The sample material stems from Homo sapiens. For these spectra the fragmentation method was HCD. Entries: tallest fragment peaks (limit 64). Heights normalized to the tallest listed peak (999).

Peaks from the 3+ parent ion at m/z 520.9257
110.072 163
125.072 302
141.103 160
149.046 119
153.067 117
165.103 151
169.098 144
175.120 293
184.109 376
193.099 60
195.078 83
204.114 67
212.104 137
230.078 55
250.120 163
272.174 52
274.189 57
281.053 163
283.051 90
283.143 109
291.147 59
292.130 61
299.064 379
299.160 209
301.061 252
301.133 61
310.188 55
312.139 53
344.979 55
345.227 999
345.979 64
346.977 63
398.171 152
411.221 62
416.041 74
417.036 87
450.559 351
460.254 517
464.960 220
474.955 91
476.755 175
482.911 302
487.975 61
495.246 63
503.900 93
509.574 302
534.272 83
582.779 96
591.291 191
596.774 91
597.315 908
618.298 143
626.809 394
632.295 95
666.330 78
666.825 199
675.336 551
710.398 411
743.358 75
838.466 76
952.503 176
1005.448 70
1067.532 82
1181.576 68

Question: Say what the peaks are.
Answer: [(175.120, "y1+"), (345.227, "y3+"), (460.254, "y4+"), (597.315, "y5+"), (299.160, "y5++"), (710.398, "y6+"), (838.466, "y7+"), (952.503, "y8+"), (476.755, "y8++"), (1067.532, "y9+"), (534.272, "y9++"), (1181.576, "y10+"), (591.291, "y10++"), (626.809, "y11++"), (675.336, "y12++"), (450.559, "y12+++"), (482.911, "y13+++"), (212.104, "b2+"), (411.221, "y7-NH3++"), (582.779, "y10-NH3++"), (618.298, "y11-NH3++"), (666.330, "y12-H2O++"), (666.825, "y12-NH3++"), (195.078, "b2-NH3+"), (291.147, "b3-H2O+"), (292.130, "b3-NH3+"), (184.109, "a2+"), (141.103, "internal PA-CO"), (169.098, "internal PA"), (230.078, "internal ND"), (283.143, "internal PAN"), (398.171, "internal PAND"), (110.072, "immonium H")]

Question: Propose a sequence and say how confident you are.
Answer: {"NPPANDNQLHDGLR": "99%"}